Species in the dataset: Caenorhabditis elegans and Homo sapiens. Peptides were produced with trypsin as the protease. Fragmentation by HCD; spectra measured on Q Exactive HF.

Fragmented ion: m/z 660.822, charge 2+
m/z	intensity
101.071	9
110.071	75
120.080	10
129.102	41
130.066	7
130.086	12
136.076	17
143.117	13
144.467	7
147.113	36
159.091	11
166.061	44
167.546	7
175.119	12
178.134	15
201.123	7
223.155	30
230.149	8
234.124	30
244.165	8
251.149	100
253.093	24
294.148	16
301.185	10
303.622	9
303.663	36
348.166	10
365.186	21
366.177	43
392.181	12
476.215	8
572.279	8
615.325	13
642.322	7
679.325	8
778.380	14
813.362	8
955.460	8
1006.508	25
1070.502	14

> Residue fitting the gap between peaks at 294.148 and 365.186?
Peak-to-peak difference 71.038; matches alanine (A), residue mass 71.037.

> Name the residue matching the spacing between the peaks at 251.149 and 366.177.
Subtraction gives 115.028, which matches the residue mass of aspartate (D) (115.027).

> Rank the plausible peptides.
{"LHDLYWQAM[Oxidation]K": 0.99}

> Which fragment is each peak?
b2 = 251.149 | Imm-H = 110.071 | b3 = 366.177 | y1-18 = 129.102 | y1 = 147.113 | a2 = 223.155 | internal HD = 253.093 | y3 = 365.186 | Imm-Y = 136.076 | y2 = 294.148 | y8 = 1070.502 | y5-64 = 615.325 | y1-17 = 130.086 | internal DLY = 392.181 | Imm-W = 159.091 | b3-18 = 348.166 | y3-64 = 301.185 | Imm-Q = 101.071 | y2-64 = 230.149 | y7 = 955.460 | y4-17 = 476.215 | y5 = 679.325 | b5 = 642.322

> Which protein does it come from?
Myb-binding protein 1A (MYBBP1A, Q9BQG0, Homo sapiens), residues 1131 to 1140.

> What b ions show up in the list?
b2, b3 and b5.

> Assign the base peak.
You are looking at b2 at m/z 251.149, which corresponds to the first 2 residues (LH), charge 1+.